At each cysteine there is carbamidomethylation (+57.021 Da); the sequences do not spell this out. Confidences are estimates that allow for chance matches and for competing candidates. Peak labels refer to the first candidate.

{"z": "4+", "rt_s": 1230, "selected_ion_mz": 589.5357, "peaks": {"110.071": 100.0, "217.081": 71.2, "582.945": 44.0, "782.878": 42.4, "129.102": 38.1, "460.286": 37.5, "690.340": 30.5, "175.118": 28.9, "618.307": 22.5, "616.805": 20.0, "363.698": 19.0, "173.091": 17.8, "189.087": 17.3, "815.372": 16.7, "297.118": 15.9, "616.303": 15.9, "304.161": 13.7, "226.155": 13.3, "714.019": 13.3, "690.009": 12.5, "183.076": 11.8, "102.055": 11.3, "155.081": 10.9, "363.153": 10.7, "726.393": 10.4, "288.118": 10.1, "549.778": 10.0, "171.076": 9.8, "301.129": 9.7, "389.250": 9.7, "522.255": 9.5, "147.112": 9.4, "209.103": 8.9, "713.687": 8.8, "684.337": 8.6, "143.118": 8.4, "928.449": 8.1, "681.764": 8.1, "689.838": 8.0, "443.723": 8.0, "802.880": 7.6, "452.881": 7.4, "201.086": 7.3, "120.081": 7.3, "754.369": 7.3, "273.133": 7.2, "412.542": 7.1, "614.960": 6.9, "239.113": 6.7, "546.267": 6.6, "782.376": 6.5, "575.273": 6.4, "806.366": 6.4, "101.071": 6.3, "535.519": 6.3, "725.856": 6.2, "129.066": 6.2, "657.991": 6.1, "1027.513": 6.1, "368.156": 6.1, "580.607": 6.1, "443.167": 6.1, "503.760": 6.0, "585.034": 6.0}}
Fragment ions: 175.118 [y1 +R] | 389.250 [y3 +TL] | 460.286 [y4 +A] | 726.393 [y6 +HE] | 363.698 [y6++] | 928.449 [y8 +SD] | 1027.513 [y9 +V] | 549.778 [y10++ +A] | 618.307 [y11++ +H] | 412.542 [y11+++] | 802.880 [y14++ +MTH] | 614.960 [y16+++ +TH] | 690.009 [y18+++ +PK] | 713.687 [y19+++ +A] | 535.519 [y19++++] | 217.081 [b2 +TD] | 288.118 [b3 +A] | 815.372 [b15++] | 806.366 [b15-H2O++] | 189.087 [a2] | 585.034 [precursor-H2O++++] | 155.081 [internal AT-H2O] | 173.091 [internal AT] | 183.076 [internal EA-H2O] | 201.086 [internal EA] | 209.103 [internal HA] | 226.155 [internal PK] | 239.113 [internal TH] | 102.055 [Imm-E] | 110.071 [Imm-H] | 714.019 [y19+++ isotope]
Assignment: TDAPKTHMTHHAVSDHEATLR, probability 99%
PTMs: none | Elemental formula: C98H155N33O33S | Explained intensity: 56% | Bond coverage: 12 of 20 | Observed mass: 2354.114 Da | Order not shown by the fragments: T1-D2, P4-K5, T6-H7, M8-H10, S14-D15, H16-E17, T19-L20

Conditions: Sample: Homo sapiens. The sample: method: strong cation exchange fractionation; extract: strong cation exchange peptide fraction; fraction: SCX fraction X. Frag. method: HCD.